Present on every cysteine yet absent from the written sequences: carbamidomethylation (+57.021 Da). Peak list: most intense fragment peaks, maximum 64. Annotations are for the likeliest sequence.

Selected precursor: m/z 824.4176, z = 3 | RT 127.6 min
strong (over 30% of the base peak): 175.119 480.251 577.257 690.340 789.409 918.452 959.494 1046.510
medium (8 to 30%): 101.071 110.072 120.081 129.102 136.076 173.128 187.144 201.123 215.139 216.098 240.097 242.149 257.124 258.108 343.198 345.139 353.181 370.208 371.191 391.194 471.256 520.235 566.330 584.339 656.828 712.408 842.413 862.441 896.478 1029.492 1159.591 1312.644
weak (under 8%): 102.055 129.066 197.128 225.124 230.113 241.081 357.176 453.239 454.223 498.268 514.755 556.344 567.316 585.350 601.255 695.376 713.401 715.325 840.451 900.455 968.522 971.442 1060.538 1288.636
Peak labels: 101.071 = immonium Q, 102.055 = immonium E, 175.119 = y1+, 187.144 = a2+, 197.128 = b2-H2O+, 215.139 = b2+, 216.098 = internal QS, 230.113 = internal QE-CO, 240.097 = internal QE-H2O, 242.149 = internal LQ, 257.124 = internal QQ, 258.108 = internal QE, 343.198 = b3+, 345.139 = internal SQE, 353.181 = internal QEL-H2O, 357.176 = internal QEV, 370.208 = internal LQQ, 371.191 = internal QEL, 391.194 = y3+, 471.256 = b4+, 498.268 = internal QQLQ, 514.755 = y9-H2O++, 520.235 = y4+, 556.344 = a5+, 566.330 = b5-H2O+, 567.316 = b5-NH3+, 577.257 = y5+, 584.339 = b5+, 690.340 = y6+, 695.376 = b6-NH3+, 789.409 = y7+, 840.451 = b7+, 918.452 = y8+, 968.522 = b8+, 1029.492 = y9-NH3+, 1046.510 = y9+, 1159.591 = y10+, 1288.636 = y11+, 1312.644 = b11+
Peptide call: TLQQLQQQSQELQEVLGETDR
Confidence in the match: confident
Could also be: -
Modifications: none
Chemical formula: C102H171N31O40
Theoretical neutral mass: 2470.2300 Da
Share of listed intensity explained: 71%
Bonds covered: 16 of 20
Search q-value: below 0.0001
Protein match: V-type proton ATPase subunit a (Tcirg1, Q91W06)
Location: 257-277
Species: Mus musculus
Measured neutral mass: 2470.231 Da
Order taken from the database: T1-L2, S9-Q10, T19-D20

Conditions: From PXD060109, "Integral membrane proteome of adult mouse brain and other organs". Sample origin: Mus musculus. Label-free quantitative proteomics of integral membrane fractions from brain and other organs of adult wild-type mice, used to compare the abundance of calcium transport systems (PMCA, NCX, SERCA) across tissues. There is one run per tissue. Conditions of this sample: genotype: wild type; material: lung; extract: integral membrane fraction (carbonate-extracted); time: adult. The digesting enzyme was trypsin.